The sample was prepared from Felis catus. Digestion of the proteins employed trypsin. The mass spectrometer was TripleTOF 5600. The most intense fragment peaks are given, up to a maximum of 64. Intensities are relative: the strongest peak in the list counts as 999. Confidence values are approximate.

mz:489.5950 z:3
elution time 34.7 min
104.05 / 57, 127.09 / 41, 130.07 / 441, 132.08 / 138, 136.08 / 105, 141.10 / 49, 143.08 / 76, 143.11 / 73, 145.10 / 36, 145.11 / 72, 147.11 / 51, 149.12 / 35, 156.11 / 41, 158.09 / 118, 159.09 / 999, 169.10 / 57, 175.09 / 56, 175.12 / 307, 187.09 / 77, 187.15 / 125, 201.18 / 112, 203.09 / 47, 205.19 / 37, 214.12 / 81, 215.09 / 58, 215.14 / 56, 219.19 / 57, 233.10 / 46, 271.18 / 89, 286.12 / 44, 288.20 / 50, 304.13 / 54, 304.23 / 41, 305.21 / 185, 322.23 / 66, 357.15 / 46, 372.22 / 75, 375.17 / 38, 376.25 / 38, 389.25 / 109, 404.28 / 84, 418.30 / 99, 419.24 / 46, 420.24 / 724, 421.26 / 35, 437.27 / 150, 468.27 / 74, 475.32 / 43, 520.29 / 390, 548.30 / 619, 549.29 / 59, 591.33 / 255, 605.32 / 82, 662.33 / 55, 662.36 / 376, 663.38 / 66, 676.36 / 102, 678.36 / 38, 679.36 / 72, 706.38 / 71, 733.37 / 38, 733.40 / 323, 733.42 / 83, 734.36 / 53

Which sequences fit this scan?
(itraq8)-DQWAAAMTLR (99%)

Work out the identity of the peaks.
175.12 y1
288.20 y2
389.25 y3
520.29 y4
591.33 y5
662.36 y6
733.40 y7
420.24 b1
548.30 b2
158.09 y1-NH3
271.18 y2-NH3
372.22 y3-NH3
706.38 a3
143.08 internal AA
187.15 internal TL-CO
203.09 internal AM
214.12 internal AAA
215.09 internal MT-H2O
215.14 internal TL
233.10 internal MT
286.12 internal AMT-H2O
304.13 internal AMT
375.17 internal AAMT
104.05 Imm-M
159.09 Imm-W